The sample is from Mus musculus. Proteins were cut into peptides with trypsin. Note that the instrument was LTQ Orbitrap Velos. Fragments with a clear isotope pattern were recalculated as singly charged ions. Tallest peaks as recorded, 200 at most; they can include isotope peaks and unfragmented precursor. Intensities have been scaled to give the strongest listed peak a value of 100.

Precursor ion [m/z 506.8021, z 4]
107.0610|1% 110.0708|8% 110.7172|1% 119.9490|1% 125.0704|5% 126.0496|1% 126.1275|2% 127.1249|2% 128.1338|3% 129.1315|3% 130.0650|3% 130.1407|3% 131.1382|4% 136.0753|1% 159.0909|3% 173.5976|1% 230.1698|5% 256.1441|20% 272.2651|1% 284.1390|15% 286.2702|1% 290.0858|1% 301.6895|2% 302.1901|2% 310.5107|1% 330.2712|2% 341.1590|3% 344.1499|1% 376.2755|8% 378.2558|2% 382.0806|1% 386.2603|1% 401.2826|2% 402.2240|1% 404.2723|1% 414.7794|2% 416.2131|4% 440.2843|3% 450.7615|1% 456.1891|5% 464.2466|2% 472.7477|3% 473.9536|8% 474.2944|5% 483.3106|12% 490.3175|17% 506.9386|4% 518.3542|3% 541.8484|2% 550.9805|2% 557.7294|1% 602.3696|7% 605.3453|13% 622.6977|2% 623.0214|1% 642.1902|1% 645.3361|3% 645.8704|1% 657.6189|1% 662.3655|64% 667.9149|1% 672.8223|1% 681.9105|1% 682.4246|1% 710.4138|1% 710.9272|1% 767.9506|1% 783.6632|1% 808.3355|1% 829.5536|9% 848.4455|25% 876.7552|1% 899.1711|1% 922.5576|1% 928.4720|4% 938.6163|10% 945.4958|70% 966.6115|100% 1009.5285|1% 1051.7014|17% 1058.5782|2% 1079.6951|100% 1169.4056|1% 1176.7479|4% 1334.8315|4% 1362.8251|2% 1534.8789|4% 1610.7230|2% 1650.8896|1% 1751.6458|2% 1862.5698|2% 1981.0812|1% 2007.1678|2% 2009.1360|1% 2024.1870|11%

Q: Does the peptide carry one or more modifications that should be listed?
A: Yes. The peptide carries the following: a TMT 6/10/11-plex tag on the N-terminus, a TMT 6/10/11-plex tag on K2 and a TMT 6/10/11-plex tag on K11.

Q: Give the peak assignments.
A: 376.2755 y1, 490.3175 y2, 605.3453 y3, 662.3655 y4, 848.4455 y5, 945.4958 y6, 1058.5782 y7, 829.5536 b3, 966.6115 b4, 1079.6951 b5, 1176.7479 b6, 1362.8251 b7, 681.9105 b7^2+, 473.9536 b8^3+, 1534.8789 b9, 645.3361 y4-NH3, 416.2131 y5-NH3^2+, 928.4720 y6-NH3, 464.2466 y6-H2O^2+, 938.6163 a4, 1051.7014 a5, 1334.8315 a7, 2024.1870 precursor, 256.1441 int(PW-CO), 284.1390 int(PW), 341.1590 int(PWG), 456.1891 int(PWGD), 110.0708 imm H, 159.0909 imm W, 230.1698 cleaved tag, 126.1275 tag reporter, 127.1249 tag reporter, 128.1338 tag reporter, 129.1315 tag reporter, 130.1407 tag reporter, 131.1382 tag reporter

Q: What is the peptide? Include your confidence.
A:
1. (tmt)-EK(tmt)LHIPWGDNK(tmt): near certain